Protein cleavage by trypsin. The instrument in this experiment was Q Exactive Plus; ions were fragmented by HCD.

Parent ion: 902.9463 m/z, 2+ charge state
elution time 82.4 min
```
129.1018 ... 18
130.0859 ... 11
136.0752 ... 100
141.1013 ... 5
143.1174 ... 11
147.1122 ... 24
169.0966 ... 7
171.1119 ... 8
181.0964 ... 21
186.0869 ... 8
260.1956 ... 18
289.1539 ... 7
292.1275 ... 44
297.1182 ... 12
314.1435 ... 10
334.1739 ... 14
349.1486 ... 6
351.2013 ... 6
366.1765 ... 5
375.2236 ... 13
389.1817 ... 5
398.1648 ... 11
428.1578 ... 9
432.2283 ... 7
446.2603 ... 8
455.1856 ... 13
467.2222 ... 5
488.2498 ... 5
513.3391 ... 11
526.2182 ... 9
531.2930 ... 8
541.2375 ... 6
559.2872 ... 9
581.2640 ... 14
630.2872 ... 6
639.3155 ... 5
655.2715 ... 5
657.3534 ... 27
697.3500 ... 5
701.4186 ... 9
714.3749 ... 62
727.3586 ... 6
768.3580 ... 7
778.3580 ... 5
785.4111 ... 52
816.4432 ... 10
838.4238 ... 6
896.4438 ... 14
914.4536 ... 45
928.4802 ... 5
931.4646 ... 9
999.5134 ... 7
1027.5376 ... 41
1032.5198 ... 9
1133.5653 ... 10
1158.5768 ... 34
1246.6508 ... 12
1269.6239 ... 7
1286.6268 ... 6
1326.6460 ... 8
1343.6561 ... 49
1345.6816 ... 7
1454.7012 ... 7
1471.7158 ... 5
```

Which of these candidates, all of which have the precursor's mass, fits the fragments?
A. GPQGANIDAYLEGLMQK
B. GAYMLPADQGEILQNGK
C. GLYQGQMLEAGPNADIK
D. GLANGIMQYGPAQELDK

C fits best.

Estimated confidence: confident, 99%
Fragment matches: Y immonium 136.08, y7 714.37, y8 785.41, y13 1343.66, y9 914.45, int(YQ) 292.13, y10 1027.54, y11 1158.58, y6 657.35, y1 147.11, y2 260.20, y1-H2O 129.10, b3 334.17, y9-H2O 896.44, y3 375.22, int(PNAD) 398.16, a2 143.12, y1-NH3 130.09, int(QGQ) 314.14, b2 171.11, int(QG) 186.09, y4 446.26, y12 1286.63, b6-NH3 630.29, int(YQG) 349.15, y14-H2O²⁺ 727.36, y14 1471.72, b7 778.36, y7-NH3 697.35